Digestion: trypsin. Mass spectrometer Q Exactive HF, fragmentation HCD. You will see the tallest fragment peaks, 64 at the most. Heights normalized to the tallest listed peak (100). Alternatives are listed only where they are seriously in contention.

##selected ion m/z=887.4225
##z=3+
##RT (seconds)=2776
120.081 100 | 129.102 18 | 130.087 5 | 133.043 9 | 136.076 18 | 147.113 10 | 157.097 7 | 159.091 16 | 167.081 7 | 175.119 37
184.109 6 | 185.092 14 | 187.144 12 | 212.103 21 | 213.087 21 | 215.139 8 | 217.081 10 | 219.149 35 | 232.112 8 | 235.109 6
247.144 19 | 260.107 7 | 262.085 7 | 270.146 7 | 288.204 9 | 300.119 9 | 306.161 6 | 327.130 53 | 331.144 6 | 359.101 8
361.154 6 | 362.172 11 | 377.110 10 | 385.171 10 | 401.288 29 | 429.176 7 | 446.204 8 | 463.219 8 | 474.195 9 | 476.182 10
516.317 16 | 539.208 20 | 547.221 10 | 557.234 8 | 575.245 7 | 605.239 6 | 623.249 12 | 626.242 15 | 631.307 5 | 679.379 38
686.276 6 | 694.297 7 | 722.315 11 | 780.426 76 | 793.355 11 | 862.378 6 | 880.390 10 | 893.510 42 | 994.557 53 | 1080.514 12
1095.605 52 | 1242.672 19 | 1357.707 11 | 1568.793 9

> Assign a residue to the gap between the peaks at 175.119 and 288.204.
It works out to 113.085, which fits leucine or isoleucine (L/I) (residue mass 113.084).

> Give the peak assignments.
120.081 is imm(F), 780.426 is y6, 327.130 is internal DPN, 994.557 is y8, 1095.605 is y9, 893.510 is y7, 679.379 is y5, 175.119 is y1, 219.149 is a2, 401.288 is y3, 212.103 is internal PN, 213.087 is internal PD, 539.208 is internal PDPND, 1242.672 is y10, 247.144 is b2, 136.076 is imm(Y), 516.317 is y4, 185.092 is internal SP, 187.144 is internal TL-CO, 623.249 is b5, 1357.707 is y11, 362.172 is b3, 722.315 is b6, 793.355 is b7, 377.110 is internal DTC[+57.0215], 217.081 is internal DT, 476.182 is internal VDTC[+57.0215], 880.390 is b8, 300.119 is internal SPD, 288.204 is y2, 133.043 is imm(C(cam)), 1568.793 is y13, 463.219 is b4, 215.139 is internal TL, 359.101 is internal DTC[+57.0215]-H2O, 232.112 is internal C[+57.0215]V-CO, 575.245 is internal PNDFT, 167.081 is internal SP-H2O, 260.107 is internal C[+57.0215]V, 262.085 is internal TC[+57.0215], 157.097 is internal SP-CO, 184.109 is internal PN-CO, 361.154 is internal TC[+57.0215]V, 686.276 is internal PDPNDF, 862.378 is b8-H2O, 331.144 is internal C[+57.0215]VA, 605.239 is b5-H2O

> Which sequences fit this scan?
FVDTC[+57.0215]VASPDPNDFTTLTYDLIR [near certain]

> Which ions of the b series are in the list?
b2, b3, b4, b5, b6, b7 and b8.

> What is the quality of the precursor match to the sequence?
Error in ppm: -0.7 (calculated m/z 887.4231).

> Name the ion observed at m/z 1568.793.
The ion y13 accounts for m/z 1568.793: the last 13 residues (PNDFTTLTYDLIR), charge 1+.

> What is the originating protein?
Scavenger receptor cysteine-rich domain-containing protein DMBT1 (A0A8V0XCF9), residues 1200 to 1222 (shared; other genes: 1).